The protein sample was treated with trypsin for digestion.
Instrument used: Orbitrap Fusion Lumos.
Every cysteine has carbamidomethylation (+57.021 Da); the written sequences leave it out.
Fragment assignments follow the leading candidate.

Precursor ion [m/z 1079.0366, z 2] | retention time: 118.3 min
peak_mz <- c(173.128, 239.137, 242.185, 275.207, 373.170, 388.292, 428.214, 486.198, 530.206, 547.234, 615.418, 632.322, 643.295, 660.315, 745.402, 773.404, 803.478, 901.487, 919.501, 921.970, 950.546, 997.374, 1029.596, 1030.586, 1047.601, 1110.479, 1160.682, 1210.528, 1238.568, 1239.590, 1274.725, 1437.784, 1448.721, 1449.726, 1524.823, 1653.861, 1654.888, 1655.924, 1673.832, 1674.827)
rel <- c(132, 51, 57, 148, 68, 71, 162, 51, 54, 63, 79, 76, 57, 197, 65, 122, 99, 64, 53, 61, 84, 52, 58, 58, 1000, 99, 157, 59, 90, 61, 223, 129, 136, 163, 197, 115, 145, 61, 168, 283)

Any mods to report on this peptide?
None to report.

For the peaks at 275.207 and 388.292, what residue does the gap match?
The distance between the peaks is 113.085, which fits the residue mass of leucine or isoleucine (L/I), 113.084.

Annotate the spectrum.
1047.601 [y9], 1274.725 [y11], 1524.823 [y13], 660.315 [internal-PFGMNI], 1160.682 [y10], 275.207 [y2], 173.128 [a2], 1437.784 [y12], 1653.861 [y14], 803.478 [y7], 1110.479 [b10], 950.546 [y8], 615.418 [y5], 388.292 [y3], 373.170 [b4], 547.234 [internal-PFGMN], 242.185 [internal-IK], 486.198 [b5-H2O]

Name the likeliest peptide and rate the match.
SLDGMESYNLPFGMNIIKK
Estimated probability: 0.99
Could also be: none in contention

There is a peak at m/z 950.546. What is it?
The peak at m/z 950.546 comes from y8, that is, the last 8 residues (FGMNIIKK), charge 1+.